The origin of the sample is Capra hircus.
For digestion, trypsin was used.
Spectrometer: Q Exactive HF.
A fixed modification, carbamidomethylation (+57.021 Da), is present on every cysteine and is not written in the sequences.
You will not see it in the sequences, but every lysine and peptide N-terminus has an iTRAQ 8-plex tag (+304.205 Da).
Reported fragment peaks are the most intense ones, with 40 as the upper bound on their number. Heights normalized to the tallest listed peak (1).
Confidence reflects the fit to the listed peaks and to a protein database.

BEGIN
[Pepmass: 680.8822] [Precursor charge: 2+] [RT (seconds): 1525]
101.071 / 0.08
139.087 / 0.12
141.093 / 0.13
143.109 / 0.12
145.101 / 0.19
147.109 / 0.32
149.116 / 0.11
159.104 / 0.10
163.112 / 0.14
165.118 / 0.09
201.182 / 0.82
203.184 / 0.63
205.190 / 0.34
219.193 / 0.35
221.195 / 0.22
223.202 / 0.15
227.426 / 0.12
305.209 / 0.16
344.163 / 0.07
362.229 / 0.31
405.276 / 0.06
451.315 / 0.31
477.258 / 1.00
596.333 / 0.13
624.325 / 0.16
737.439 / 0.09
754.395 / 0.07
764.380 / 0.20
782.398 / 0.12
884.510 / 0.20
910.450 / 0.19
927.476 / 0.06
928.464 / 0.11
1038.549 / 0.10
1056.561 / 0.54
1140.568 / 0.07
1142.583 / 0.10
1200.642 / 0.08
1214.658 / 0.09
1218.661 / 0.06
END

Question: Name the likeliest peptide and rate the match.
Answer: GDFGTQK (very strong, 98%)

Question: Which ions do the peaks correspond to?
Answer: 477.258 = b2 | 451.315 = y1 | 362.229 = b1 | 884.510 = y5 | 764.380 = b5-H2O | 910.450 = b6 | 305.209 = intact tag | 624.325 = b3 | 596.333 = a3 | 782.398 = b5 | 737.439 = y4 | 101.071 = imm(Q) | 754.395 = a5